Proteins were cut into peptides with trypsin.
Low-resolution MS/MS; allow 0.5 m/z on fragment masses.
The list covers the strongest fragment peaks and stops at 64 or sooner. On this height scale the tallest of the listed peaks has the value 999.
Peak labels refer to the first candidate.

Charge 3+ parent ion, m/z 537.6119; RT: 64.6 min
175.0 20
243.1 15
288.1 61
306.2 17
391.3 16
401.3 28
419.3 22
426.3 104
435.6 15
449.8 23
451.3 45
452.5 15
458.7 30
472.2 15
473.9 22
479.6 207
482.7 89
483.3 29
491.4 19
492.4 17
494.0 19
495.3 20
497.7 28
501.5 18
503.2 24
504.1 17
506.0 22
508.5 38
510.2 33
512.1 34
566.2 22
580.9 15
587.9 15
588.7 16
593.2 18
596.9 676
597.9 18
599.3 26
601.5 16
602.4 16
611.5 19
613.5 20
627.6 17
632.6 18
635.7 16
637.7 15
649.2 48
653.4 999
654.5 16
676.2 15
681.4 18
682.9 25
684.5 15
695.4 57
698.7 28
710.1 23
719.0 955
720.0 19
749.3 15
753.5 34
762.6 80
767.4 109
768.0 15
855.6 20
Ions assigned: 451.3 is y3, 566.2 is y4, 695.4 is y5, 426.3 is y6++, 482.7 is y7++, 596.9 is y9++, 653.4 is y10++, 479.6 is y11+++, 762.6 is y12++, 419.3 is b4, 458.7 is b8++, 401.3 is b4-H2O, 719.0 is y11++ or b12++, 452.5 is y3 M+1
Call: SSMLEVLREDYIR 0.99
Mods: none; Calculated mass: 1609.8134 Da; Error: +0.3 ppm; Cleavages seen: 9 of 12; Order not fixed by the main ion series: E5-V6, Y11-R13